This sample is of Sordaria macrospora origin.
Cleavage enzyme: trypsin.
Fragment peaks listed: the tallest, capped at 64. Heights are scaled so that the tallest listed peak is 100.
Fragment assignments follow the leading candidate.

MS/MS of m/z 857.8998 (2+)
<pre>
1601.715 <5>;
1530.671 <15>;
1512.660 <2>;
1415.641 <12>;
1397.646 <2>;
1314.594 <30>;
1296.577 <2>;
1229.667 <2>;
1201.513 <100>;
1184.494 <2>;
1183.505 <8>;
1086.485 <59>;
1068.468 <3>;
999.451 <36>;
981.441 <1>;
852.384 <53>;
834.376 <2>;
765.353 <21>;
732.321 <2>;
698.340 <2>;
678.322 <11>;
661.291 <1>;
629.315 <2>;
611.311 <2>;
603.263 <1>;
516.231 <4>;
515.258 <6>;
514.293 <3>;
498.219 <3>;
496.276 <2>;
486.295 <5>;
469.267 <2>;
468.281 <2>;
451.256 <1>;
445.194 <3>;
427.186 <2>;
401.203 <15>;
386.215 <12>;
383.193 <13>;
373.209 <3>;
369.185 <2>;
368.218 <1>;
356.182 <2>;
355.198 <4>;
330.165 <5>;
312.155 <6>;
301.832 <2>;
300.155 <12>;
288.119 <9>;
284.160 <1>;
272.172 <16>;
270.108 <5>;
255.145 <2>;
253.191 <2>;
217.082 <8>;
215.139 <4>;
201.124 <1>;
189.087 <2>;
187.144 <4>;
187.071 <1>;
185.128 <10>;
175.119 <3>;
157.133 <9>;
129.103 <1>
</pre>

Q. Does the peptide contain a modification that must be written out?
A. No.

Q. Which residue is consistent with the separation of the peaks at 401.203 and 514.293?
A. The spacing comes out at 113.090. That corresponds to leucine or isoleucine (L/I), residue mass 113.084.

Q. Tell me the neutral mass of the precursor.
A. Result 1713.785 Da; calc: (m/z − 1.00728) × 2.

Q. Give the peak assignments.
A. 175.12: y1 +R, 272.17: y2 +P, 386.22: y3 +N, 515.26: y4 +E, 678.32: y5 +Y, 765.35: y6 +S, 852.38: y7 +S, 999.45: y8 +F, 1086.49: y9 +S, 1201.51: y10 +D, 1314.59: y11 +L, 1415.64: y12 +T, 1530.67: y13 +D, 1601.72: y14 +A, 185.13: b2 +IA, 300.16: b3 +D, 401.20: b4 +T, 514.29: b5 +L, 629.32: b6 +D, 255.15: y2-NH3, 369.19: y3-NH3, 661.29: y5-NH3, 834.38: y7-H2O, 981.44: y8-H2O, 1068.47: y9-H2O, 1183.51: y10-H2O, 1184.49: y10-NH3, 1296.58: y11-H2O, 1397.65: y12-H2O, 1512.66: y13-H2O, 383.19: b4-H2O, 496.28: b5-H2O, 698.34: b7-H2O, 157.13: a2, 373.21: a4, 486.30: a5, 187.07: internal-AD, 187.14: internal-TL-CO, 189.09: internal-DT-CO, 215.14: internal-TL, 217.08: internal-DT, 270.11: internal-ADT-H2O, 288.12: internal-ADT, 312.16: internal-DTL-H2O, 330.17: internal-DTL, 445.19: internal-DTLD

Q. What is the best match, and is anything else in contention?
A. IADTLDSFSSYENPR, secure, 99%

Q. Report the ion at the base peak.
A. Ion y10 is the peak at m/z 1201.513: the last 10 residues (DSFSSYENPR), charge 1+.

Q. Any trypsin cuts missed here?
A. There are none.

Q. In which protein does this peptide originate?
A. Gcp-like domain-containing protein (SMACR_02781, A0A8S9A072), residues 417 to 431.